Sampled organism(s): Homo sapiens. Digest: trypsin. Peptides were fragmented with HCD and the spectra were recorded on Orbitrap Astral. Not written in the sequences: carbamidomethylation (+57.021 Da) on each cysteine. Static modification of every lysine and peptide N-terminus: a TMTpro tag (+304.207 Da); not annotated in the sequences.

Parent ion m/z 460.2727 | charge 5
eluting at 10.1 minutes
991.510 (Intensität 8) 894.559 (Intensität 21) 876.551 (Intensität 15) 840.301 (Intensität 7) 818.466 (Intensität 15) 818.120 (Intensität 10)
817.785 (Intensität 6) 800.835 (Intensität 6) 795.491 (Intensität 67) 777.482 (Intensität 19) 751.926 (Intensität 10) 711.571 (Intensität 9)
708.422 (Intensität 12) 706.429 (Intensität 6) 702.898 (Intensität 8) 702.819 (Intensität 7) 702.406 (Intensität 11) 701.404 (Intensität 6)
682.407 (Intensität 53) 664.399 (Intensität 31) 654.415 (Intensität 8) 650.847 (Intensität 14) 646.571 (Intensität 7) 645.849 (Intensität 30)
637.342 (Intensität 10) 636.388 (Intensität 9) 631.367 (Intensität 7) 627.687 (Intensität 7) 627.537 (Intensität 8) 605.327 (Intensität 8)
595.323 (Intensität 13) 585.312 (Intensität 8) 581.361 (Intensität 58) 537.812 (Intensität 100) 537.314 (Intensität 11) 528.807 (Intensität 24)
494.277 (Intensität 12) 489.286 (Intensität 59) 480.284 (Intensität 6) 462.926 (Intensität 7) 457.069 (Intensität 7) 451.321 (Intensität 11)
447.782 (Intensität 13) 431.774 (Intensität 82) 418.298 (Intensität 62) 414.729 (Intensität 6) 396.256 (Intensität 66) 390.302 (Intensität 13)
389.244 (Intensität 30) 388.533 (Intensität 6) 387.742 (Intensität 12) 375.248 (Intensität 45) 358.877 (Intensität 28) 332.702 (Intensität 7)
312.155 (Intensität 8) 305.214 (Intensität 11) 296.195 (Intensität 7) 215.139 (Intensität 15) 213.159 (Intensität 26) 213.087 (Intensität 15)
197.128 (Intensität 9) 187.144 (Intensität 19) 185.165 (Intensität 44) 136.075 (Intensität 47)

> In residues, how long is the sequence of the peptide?
15 residues.

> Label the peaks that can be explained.
136.08 = Imm-Y, 185.17 = internal LV-CO, 187.14 = internal TL-CO, 197.13 = internal TL-H2O, 213.09 = internal DP, 213.16 = internal LV, 215.14 = internal TL, 305.21 = tag ion, 358.88 = y7+++, 387.74 = y4-NH3++, 390.30 = a1, 396.26 = y4++, 418.30 = b1, 431.77 = y5++, 451.32 = y1, 480.28 = y6-H2O++, 489.29 = y6++, 528.81 = y7-H2O++, 537.81 = y7++, 581.36 = b2, 595.32 = y8++, 637.34 = y9-NH3++, 645.85 = y9++, 654.42 = a3, 664.40 = b3-H2O, 682.41 = b3, 751.93 = y11++, 777.48 = b4-H2O, 795.49 = b4, 876.55 = b5-H2O, 894.56 = b5

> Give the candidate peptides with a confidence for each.
LYTLVLTDPDAPSRK, 99%

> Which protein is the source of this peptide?
Phosphatidylethanolamine-binding protein 1 (PEBP1, P30086), residues 63 to 77.

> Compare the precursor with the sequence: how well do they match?
Using the theoretical m/z of 460.2730, one obtains an error of -0.7 ppm.

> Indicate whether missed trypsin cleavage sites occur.
The missed-cleavage count is 1, with no cut after R14.